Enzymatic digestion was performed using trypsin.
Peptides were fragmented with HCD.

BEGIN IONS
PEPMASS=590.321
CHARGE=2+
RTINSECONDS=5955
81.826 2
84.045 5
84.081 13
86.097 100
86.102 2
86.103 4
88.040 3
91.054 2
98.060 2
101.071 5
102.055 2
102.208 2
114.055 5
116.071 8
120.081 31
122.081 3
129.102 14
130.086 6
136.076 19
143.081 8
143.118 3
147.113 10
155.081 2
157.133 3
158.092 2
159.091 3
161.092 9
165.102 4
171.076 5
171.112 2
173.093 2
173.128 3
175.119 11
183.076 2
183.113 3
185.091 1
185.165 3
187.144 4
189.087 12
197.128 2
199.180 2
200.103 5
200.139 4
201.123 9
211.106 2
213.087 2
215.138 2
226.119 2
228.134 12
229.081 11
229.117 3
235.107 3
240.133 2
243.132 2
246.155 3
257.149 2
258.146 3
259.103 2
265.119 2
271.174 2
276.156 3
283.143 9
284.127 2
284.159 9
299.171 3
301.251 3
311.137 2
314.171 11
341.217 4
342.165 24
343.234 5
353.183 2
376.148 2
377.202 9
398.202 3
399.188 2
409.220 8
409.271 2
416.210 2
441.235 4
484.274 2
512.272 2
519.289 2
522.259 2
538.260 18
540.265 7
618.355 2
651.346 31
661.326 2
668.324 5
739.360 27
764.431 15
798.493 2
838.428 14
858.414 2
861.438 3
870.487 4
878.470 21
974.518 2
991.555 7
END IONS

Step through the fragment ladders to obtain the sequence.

The 2+ precursor at m/z 590.321 corresponds to a neutral mass of 1178.627 Da.

y series from the C-terminal end, starting value H2O + H+ (19.018):
y1 175.119: +156.101 = R
y2 246.155: +71.036 = A
y3 409.220: +163.065 = Y
y4 538.260: +129.040 = E
y5 651.346: +113.086 = L/I
y6 764.431: +113.085 = L/I
y7 878.470: +114.039 = N
y8 991.555: +113.085 = L/I
Last y ion to MH+: 188.08 = perhaps G + M, or S + T (order unknown)

b ladder as read from the N-terminus, with a proton (1.007) as the base:
b2 189.087: +188.080 = perhaps G + M, or S + T (order unknown)
b4 416.210: +227.123 = perhaps A + R, or L/I + N, or Q + V (order unknown)

Together the steps give [188.080 Da]LNLLEYAR, with each open stretch written as its mass. L stands for leucine or isoleucine, which have the same mass.

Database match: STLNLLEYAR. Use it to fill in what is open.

The gap of 188.080 is ST, calculated 188.080.
Calculated mass 1178.630 Da; observed 1178.627 Da.

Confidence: 0.99
Peak identities:
84.05,imm E-H2O
86.10,imm L/I
102.06,imm E
136.08,imm Y
158.09,y1-NH3
161.09,a2
171.08,b2-H2O
175.12,y1
187.14,internal-TL-CO
189.09,b2
197.13,internal-TL-H2O
200.14,internal-LN-CO
215.14,internal-TL
228.13,internal-LN
235.11,internal-YA
243.13,internal-LE
246.16,y2
284.16,b3-H2O
341.22,internal-LNL
398.20,b4-H2O
399.19,b4-NH3
409.22,y3
416.21,b4
512.27,b5-NH3
538.26,y4
651.35,y5
764.43,y6
861.44,y7-NH3
878.47,y7
974.52,y8-NH3
991.56,y8